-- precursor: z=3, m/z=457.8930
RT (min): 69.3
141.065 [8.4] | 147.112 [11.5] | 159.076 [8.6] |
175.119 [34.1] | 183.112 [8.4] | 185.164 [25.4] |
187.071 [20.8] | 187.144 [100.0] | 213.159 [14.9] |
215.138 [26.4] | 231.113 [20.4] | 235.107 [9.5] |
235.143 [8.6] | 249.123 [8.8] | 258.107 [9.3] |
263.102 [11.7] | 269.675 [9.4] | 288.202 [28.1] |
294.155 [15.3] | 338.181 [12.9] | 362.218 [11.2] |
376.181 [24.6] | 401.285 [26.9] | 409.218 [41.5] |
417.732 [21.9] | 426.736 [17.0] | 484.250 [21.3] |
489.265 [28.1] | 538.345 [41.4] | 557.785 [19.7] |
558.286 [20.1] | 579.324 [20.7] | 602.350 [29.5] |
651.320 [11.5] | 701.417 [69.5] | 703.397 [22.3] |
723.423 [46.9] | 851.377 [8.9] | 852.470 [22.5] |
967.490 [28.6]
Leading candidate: AGEFDEGQHILR - 99%
Monoisotopic mass: 1370.6579 Da
Matched intensity: 39%
Backbone bonds with an ion: 8 of 11
Taxon: Bdellovibrio bacteriovorus
Order not fixed by the main ion series: A1-E3, G7-Q8
Peak labels: y1 = 175.119; y2 = 288.202; y3 = 401.285; y4 = 538.345; y4^2 = 269.675; y6 = 723.423; y6^2 = 362.218; y7 = 852.470; y7^2 = 426.736; y8 = 967.490; y8^2 = 484.250; y9^2 = 557.785; b3 = 258.107; y7-H2O^2 = 417.732; y9^2 isotope = 558.286

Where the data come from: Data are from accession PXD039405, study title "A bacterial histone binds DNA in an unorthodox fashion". The sample: organism: Bdellovibrio bacteriovorus; material: cells; extract: whole cell extract; method: Q Exactive, HCD, 120 min gradient. The protease here was trypsin. Peptides were fragmented with HCD.